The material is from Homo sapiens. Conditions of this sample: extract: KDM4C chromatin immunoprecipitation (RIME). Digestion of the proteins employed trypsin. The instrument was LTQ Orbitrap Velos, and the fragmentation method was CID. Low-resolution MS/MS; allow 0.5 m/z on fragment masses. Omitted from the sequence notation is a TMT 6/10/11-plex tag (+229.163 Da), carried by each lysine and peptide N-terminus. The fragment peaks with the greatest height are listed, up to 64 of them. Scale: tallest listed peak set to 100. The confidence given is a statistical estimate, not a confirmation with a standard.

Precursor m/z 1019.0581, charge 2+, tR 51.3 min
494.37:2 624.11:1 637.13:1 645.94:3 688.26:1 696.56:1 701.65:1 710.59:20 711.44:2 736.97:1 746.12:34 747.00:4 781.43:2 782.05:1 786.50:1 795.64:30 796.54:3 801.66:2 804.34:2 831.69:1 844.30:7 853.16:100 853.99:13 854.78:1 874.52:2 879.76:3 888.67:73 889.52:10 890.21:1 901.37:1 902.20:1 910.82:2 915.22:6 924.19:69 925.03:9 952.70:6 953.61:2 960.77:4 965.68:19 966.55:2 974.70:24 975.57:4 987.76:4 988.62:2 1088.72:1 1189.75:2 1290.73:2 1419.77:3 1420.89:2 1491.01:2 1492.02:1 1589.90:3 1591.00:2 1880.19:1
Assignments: 645.94 -> b8^2, 710.59 -> b9^2, 746.12 -> b10^2, 795.64 -> b11^2, 801.66 -> b3, 853.16 -> b12^2, 888.67 -> b13^2, 924.19 -> b14^2, 965.68 -> b15-H2O^2, 974.70 -> b15^2, 987.76 -> b5, 988.62 -> b5 iso1, 1290.73 -> b8, 1419.77 -> b9, 1420.89 -> b9 iso1, 1491.01 -> b10, 1492.02 -> b10 iso1, 1589.90 -> b11, 1591.00 -> b11 iso1
Call: TLKGETTTEAVDAATA
How sure: confident, 99%
Runners-up: none found
Mods: only the fixed ones; Chemical formula: C81[13C]8H151N19[15N]2O32; Precursor error: -1.3 ppm; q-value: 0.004; Protein's organism: Streptococcus sp.; Neutral mass: 2036.102 Da; Cleavage: one end was not made by the enzyme; Order not fixed by the main ion series: T1-K3, G4-E5